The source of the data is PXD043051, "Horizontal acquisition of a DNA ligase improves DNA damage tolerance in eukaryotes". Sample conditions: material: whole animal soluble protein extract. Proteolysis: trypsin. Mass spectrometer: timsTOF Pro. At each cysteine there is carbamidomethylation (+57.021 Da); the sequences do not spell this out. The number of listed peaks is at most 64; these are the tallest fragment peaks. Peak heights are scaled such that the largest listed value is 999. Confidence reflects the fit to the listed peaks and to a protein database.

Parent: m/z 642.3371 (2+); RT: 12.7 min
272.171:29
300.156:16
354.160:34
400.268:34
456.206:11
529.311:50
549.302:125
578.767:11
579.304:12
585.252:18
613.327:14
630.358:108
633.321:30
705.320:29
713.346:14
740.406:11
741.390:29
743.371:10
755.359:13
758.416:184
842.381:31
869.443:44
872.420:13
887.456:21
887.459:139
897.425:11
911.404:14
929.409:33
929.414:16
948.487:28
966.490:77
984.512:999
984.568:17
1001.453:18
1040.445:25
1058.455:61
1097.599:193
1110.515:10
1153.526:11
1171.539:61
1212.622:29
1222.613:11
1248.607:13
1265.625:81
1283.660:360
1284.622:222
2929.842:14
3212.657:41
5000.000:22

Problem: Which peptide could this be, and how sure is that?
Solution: ADLPEQTEKPR 99%

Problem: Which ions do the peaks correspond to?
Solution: 272.171 = y2, 300.156 = b3, 400.268 = y3, 529.311 = y4, 549.302 = y9++, 585.252 = internal-PEQTE, 613.327 = y5-NH3, 630.358 = y5, 713.346 = internal-PEQTEK, 740.406 = y6-H2O, 741.390 = y6-NH3, 755.359 = b7, 758.416 = y6, 869.443 = y7-H2O, 887.459 = y7, 984.512 = y8, 1097.599 = y9, 1212.622 = y10, 1283.660 = prec

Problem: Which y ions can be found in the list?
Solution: y2, y3, y4, y5, y6, y7, y8, y9 and y10.

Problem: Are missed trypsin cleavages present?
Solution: No missed sites.

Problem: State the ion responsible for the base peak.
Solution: m/z 984.512 corresponds to y8, i.e. the last 8 residues (PEQTEKPR), charge 1+.

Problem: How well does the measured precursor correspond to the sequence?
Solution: Calc. m/z 642.3331, error +6.2 ppm.